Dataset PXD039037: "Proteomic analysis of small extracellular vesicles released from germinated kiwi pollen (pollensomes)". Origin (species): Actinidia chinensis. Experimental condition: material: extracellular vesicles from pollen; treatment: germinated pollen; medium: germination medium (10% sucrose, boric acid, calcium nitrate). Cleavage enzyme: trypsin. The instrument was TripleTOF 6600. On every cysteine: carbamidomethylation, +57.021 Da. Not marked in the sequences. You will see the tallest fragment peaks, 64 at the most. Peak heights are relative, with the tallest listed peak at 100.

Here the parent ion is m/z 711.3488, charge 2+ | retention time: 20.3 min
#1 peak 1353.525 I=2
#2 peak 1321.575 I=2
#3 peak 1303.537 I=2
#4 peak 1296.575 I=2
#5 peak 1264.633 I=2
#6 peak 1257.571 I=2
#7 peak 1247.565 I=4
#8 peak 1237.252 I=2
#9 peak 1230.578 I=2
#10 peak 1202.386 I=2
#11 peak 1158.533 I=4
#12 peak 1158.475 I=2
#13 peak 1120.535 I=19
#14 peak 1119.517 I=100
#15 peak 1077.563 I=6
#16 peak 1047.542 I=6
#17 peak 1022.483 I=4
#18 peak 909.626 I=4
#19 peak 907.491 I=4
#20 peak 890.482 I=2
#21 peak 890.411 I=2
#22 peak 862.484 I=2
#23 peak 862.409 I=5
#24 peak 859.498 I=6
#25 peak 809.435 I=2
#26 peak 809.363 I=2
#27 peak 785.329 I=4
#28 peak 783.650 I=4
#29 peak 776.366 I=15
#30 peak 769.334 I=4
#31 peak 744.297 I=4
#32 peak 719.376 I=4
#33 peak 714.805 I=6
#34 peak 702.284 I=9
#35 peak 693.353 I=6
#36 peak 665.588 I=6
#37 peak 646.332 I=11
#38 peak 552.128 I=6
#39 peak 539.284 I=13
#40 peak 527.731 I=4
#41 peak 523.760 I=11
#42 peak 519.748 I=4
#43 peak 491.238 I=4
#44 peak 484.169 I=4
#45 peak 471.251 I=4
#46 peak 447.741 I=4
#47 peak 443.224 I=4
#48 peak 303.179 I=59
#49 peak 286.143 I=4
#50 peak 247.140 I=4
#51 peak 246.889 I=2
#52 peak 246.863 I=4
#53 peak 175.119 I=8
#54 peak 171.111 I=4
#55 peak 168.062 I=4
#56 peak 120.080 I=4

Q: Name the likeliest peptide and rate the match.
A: FVENRPFNDQR (high, 95%)

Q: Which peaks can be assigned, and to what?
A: 120.080 [imm(F)], 175.119 [y(1)], 247.140 [b(2)], 303.179 [y(2)], 523.760 [y(8)++], 646.332 [b(5)], 776.366 [y(6)], 1119.517 [b(9)], 1158.533 [y(9)-NH3], 1247.565 [b(10)]

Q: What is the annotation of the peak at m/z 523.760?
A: The signal at m/z 523.760 corresponds to y(8)++, namely the last 8 residues (NRPFNDQR), charge 2+.

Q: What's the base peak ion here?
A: m/z 1119.517 = b(9); the first 9 residues (FVENRPFND), charge 1+.

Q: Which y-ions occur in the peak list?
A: y1, y2, y6 and y8.

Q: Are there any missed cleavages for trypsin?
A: It has none.